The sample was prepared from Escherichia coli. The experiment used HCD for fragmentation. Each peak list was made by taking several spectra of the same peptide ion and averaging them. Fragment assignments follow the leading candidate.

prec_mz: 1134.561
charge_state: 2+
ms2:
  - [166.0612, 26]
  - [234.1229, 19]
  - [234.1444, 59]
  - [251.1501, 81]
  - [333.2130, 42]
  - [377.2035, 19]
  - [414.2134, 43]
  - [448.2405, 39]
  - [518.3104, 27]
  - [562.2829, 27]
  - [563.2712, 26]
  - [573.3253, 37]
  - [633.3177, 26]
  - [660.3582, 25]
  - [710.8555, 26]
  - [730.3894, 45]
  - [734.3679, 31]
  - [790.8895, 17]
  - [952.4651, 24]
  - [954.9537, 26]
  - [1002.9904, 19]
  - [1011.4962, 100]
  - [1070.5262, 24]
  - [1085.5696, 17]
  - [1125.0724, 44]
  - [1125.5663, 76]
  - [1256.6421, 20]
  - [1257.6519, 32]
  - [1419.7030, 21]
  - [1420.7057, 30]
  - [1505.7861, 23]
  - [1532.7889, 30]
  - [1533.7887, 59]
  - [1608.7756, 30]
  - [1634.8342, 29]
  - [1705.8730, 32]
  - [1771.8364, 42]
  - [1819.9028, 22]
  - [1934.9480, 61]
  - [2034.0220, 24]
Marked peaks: y2 (234.14), y3 (333.21), y4 (448.24), y5 (563.27), y9 (1011.50), b4 (518.31), b6 (730.39), b9 (1085.57), b11 (1257.65), b12 (1420.71), b12 2+ (710.86), b13 (1533.79), b14 (1634.83), b15 (1705.87), a13 (1505.79), p-H2O 2+ (1125.57)
Match: VVYRPDINQGN[Deamidated]YLTAN[Deamidated]DVSK (secure)
PTMs: deamidation on N11 and deamidation on N16
Chemical formula: C99H154N26O35
Monoisotopic mass: 2267.1070 Da
Bond coverage: 11 of 19
From protein: Outer membrane protein assembly factor BamE (bamE, P0A937)
Protein positions: 26-45
Taxon: Escherichia coli
Residues whose order the peaks leave open: V1-R4, P5-D6, I7-Q9, G10-N11, S19-K20